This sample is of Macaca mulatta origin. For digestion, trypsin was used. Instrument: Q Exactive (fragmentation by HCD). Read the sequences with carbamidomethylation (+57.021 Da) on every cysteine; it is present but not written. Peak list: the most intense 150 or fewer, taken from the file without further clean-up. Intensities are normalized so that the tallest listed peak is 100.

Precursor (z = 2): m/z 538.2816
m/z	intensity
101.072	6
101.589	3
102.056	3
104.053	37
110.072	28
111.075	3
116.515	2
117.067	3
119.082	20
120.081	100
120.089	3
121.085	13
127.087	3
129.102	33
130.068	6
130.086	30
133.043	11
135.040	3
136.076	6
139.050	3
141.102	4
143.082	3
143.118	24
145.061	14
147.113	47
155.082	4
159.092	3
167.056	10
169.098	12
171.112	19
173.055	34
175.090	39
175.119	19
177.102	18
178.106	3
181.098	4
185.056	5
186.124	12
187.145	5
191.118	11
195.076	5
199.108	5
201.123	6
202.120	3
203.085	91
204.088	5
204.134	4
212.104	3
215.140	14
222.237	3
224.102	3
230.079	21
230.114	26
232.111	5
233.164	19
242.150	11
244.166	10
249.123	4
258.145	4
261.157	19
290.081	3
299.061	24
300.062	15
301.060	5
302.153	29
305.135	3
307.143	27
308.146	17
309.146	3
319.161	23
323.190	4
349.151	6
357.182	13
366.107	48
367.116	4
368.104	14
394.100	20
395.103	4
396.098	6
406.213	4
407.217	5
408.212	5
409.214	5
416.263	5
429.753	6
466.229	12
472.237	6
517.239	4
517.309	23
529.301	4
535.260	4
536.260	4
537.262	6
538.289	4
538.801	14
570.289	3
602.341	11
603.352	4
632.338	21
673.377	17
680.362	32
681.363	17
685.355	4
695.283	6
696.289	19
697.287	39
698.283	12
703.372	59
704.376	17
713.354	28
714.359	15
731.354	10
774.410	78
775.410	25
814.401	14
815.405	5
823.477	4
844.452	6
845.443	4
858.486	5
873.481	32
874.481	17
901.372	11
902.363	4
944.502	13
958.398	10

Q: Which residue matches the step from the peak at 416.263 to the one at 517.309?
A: The gap comes to 101.046. The residue that fits is threonine (T), residue mass 101.048.

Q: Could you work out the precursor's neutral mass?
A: 1074.549 Da = 2 × (m/z − 1.00728).

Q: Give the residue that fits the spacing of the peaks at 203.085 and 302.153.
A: Difference 99.068, in line with valine (V) (residue mass 99.068).

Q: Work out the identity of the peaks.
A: 175.119 (y1), 416.263 (y3), 517.309 (y4), 632.338 (y5), 703.372 (y6), 774.410 (y7), 873.481 (y8), 203.085 (b2), 302.153 (b3), 685.355 (y6-H2O), 175.090 (a2), 242.150 (int AVA), 101.072 (immonium Q), 104.053 (immonium M), 204.088 (b2 isotope), 704.376 (y6 isotope), 775.410 (y7 isotope), 874.481 (y8 isotope)

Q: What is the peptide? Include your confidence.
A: {"MAVAADTLQR": "very high, 99%"}

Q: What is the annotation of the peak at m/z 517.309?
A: For m/z 517.309, the assignment is y4: the last 4 residues (TLQR), charge 1+.

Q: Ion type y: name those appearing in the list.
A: y1, y3, y4, y5, y6, y7 and y8.

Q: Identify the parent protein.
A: Carnosine dipeptidase 1 (CNDP1, A0A1D5RC16), residues 83 to 92.